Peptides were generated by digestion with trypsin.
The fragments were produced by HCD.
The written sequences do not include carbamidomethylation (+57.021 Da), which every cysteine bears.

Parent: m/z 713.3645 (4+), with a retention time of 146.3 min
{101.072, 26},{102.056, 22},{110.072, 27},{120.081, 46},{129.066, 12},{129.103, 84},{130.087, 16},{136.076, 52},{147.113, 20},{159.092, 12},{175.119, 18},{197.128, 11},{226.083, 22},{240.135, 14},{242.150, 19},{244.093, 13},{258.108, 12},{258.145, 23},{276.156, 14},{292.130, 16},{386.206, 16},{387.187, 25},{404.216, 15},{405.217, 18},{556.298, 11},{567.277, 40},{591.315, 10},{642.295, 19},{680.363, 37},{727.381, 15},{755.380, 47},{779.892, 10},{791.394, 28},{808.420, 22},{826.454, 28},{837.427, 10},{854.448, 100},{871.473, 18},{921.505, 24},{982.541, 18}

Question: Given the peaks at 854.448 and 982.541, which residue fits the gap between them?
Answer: With a residue mass of 128.095, lysine (K) matches the gap of 128.093.

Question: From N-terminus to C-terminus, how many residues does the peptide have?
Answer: The peptide has 24 residues.

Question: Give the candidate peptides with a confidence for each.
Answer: NANRDALVKEFSVNENQLQLYQEK, 99%

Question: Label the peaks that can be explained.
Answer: 854.448 is b8; 129.103 is y1-H2O; 136.076 is imm Y; 755.380 is b7; 120.081 is imm F; 567.277 is y4; 680.363 is y5; 826.454 is a8; 791.394 is y6-NH3; 101.072 is imm Q; 387.187 is y3-NH3; 921.505 is y7; 258.145 is y2-H2O; 102.056 is imm E; 808.420 is y6; 226.083 is internal-NE-H2O; 147.113 is y1; 642.295 is b6; 242.150 is internal-QL; 982.541 is b9; 386.206 is y3-H2O; 292.130 is internal-YQ; 130.087 is y1-NH3; 727.381 is a7; 404.216 is y3; 276.156 is y2; 244.093 is internal-NE; 258.108 is internal-QE; 556.298 is b10 2+; 837.427 is b8-NH3